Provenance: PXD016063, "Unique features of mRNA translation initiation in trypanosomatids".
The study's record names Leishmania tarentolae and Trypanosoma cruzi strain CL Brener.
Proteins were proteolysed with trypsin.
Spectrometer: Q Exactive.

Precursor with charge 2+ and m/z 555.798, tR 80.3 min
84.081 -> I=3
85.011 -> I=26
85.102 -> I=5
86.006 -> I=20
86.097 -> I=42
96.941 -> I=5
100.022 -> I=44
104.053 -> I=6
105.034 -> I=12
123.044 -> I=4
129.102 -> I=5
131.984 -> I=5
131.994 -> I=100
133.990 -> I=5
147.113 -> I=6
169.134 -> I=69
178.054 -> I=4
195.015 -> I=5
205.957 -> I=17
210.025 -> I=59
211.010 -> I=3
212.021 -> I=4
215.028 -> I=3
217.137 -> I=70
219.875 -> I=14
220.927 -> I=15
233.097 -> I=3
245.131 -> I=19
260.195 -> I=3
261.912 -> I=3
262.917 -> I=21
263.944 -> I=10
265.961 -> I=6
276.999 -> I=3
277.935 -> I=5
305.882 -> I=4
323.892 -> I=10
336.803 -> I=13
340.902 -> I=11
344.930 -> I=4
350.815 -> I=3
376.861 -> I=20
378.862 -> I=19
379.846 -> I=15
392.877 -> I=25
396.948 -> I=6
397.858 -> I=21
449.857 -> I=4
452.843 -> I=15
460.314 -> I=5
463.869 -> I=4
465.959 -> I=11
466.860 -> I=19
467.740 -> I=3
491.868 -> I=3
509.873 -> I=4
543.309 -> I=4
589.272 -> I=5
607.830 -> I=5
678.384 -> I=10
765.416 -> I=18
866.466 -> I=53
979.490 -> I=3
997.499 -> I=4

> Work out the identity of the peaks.
147.113 = y1+, 260.195 = y2+, 460.314 = y4+, 678.384 = y6+, 765.416 = y7+, 866.466 = y8+, 997.499 = y9+, 245.131 = b2+, 129.102 = y1-H2O+, 979.490 = y9-H2O+, 217.137 = a2+, 84.081 = immonium K-NH3, 86.097 = immonium L/I, 104.053 = immonium M

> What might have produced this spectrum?
#1 LMTSSMTVIK | 99%

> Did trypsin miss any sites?
Missed cleavages: none.